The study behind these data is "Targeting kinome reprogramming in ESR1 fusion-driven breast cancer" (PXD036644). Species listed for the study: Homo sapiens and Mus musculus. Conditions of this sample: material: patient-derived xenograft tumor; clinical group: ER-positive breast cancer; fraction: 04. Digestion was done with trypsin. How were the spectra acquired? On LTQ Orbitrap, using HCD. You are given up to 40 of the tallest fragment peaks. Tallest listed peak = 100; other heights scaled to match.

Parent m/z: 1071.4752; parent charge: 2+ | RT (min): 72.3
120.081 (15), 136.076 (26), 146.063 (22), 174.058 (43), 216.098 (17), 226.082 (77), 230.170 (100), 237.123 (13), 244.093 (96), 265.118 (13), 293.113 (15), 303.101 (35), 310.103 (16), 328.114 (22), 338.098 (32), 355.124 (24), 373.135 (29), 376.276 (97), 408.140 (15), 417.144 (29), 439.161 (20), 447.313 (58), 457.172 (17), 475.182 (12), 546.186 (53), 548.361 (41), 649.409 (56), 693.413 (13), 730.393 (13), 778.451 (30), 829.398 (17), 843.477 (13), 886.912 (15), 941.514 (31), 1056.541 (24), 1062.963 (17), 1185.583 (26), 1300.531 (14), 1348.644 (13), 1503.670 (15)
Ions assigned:
120.08: immonium F
136.08: immonium Y
146.06: a1
174.06: b1
216.10: int. EN-28
226.08: int. EN-18
230.17: cleaved tag
237.12: int. TY-28
244.09: int. EN
265.12: int. TY
293.11: int. YE
303.10: b2
355.12: int. ENE-18
373.14: int. ENE
376.28: y1
408.14: int. YED
417.14: b3
447.31: y2
546.19: b4
548.36: y3
649.41: y4
778.45: y5
941.51: y6
1056.54: y7
1062.96: precursor-17^2
1185.58: y8
1348.64: y9
ID: [Acetyl]-MENEFTYEDYETTAK[TMT6plex]
Posterior probability: 0.99
Formula: C91[13C]4H137N18[15N]O35S
Calculated monoisotopic mass: 2140.9350 Da
Precursor mass error: +0.4 ppm
Share of listed intensity explained: 82%
Bond coverage: 13 of 14
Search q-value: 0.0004
Neutral mass: 2140.936 Da
Order not shown by the fragments: F5-T6